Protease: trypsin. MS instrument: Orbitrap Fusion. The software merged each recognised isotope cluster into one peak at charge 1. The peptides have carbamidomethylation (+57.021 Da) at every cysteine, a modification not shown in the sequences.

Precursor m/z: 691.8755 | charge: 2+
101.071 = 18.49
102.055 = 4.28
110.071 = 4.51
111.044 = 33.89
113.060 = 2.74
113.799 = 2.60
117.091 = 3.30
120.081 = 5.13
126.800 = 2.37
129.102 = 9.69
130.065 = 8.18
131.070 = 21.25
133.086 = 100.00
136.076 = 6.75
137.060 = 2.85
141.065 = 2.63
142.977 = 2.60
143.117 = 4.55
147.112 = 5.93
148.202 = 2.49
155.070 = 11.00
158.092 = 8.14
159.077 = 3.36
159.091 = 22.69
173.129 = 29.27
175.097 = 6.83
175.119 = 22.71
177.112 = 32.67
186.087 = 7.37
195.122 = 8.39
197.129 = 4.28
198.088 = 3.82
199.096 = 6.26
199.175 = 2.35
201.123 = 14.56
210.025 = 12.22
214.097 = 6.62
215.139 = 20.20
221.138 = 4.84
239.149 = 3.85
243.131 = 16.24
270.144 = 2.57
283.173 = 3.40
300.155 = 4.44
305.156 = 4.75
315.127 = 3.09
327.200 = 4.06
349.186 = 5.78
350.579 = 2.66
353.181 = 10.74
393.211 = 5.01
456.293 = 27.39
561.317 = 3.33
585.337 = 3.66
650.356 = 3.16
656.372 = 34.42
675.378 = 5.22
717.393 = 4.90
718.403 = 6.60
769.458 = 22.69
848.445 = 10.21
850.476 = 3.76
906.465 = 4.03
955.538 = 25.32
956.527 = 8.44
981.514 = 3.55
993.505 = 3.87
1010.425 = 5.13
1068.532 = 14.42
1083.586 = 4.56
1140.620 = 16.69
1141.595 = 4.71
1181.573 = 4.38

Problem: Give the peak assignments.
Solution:
175.12,y1
456.29,y4
585.34,y5
656.37,y6
769.46,y7
955.54,y8
1083.59,y10
1140.62,y11
243.13,b2
300.16,b3
158.09,y1-NH3
215.14,a2
186.09,internal-GGA
102.06,Imm-E
159.09,Imm-W

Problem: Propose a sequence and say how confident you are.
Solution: LEGGAWLAEPIAR [near certain]

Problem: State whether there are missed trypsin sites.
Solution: No, none.

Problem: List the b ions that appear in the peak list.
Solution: b2 and b3.

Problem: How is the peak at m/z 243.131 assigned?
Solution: The signal at m/z 243.131 corresponds to b2, namely the first 2 residues (LE), charge 1+.